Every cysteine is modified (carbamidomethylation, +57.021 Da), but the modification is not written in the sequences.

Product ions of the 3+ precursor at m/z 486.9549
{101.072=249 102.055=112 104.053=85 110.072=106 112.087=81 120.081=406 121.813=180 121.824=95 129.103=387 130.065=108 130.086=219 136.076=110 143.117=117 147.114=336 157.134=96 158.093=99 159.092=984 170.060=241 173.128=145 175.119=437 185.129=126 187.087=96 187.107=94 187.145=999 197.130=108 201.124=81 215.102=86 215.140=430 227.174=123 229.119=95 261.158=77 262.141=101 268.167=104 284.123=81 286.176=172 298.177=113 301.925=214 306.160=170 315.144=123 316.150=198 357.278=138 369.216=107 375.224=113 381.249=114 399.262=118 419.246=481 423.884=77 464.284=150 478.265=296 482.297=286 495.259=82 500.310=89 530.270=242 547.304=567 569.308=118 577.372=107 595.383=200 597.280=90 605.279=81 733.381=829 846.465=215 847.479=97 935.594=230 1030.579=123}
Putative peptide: TLTLALIWQLMR (near certain)
Mods: none; Molecular formula: C68H115N17O16S; Theoretical neutral mass: 1457.8428 Da; Error: +0.0 ppm; Matched intensity: 58%; Backbone bonds with an ion: 9 of 11; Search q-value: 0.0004; From protein: Plastin-2 (LCP1, P13796)
Fragment annotation:
| m/z | ion |
|---|---|
| 175.119 | y1 +R |
| 306.160 | y2 +M |
| 419.246 | y3 +L |
| 547.304 | y4 +Q |
| 733.381 | y5 +W |
| 846.465 | y6 +I |
| 1030.579 | y8 +AL |
| 215.140 | b2 +TL |
| 500.310 | b5 +TLA |
| 158.093 | y1-NH3 |
| 530.270 | y4-NH3 |
| 197.130 | b2-H2O |
| 298.177 | b3-H2O |
| 482.297 | b5-H2O |
| 595.383 | b6-H2O |
| 187.145 | a2 |
| 157.134 | int LA-CO |
| 185.129 | int LA |
| 227.174 | int LI |
| 268.167 | int TLA-H2O |
| 286.176 | int TLA |
| 315.144 | int WQ |
| 399.262 | int LTLA |
| 101.072 | imm Q |
| 104.053 | imm M |
| 112.087 | imm R-NH3 |
| 159.092 | imm W |

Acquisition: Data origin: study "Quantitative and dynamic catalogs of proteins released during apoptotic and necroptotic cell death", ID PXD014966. Derived from Homo sapiens. Sample conditions: time: 3 h; method: label-free. Protease: trypsin. The experiment used HCD for fragmentation.